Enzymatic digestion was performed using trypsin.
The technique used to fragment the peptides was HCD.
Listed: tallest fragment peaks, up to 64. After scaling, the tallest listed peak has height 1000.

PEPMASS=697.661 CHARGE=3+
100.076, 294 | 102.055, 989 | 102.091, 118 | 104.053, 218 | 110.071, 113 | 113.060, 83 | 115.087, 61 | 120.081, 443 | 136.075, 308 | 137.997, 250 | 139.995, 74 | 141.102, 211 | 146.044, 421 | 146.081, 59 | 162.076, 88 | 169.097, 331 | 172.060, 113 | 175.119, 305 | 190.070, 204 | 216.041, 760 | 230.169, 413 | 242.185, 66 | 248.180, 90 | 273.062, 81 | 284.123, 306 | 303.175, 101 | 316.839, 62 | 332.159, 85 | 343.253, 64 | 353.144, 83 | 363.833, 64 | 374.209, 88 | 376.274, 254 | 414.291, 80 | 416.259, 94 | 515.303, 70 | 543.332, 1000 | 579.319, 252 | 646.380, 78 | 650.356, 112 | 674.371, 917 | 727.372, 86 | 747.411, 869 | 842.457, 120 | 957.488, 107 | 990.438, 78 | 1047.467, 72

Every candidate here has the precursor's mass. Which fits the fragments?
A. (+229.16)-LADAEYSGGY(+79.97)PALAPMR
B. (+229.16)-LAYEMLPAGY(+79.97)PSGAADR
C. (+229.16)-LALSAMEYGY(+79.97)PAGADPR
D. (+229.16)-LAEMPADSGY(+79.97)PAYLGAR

(+229.16)-LAEMPADSGY(+79.97)PAYLGAR (D). The number of matched b and y ions is 3 for A, 3 for B, 3 for C and 15 for D.

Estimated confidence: 0.95
Fragment matches: 543.33: b3+, 102.06: imm E, 674.37: b4+, 747.41: y7+, 216.04: imm Y(ph), 230.17: cleaved tag, 169.10: internal PA, 136.08: imm Y, 284.12: internal PAD, 175.12: y1+, 579.32: y5+, 104.05: imm M, 141.10: internal PA-CO, 842.46: b6+, 650.36: y6+, 957.49: b7+, 303.18: y3+, 416.26: y4+, 374.21: y7++, 332.16: internal PAY, 414.29: b2+, 990.44: y8+, 646.38: a4+, 1047.47: y9+, 343.25: b1+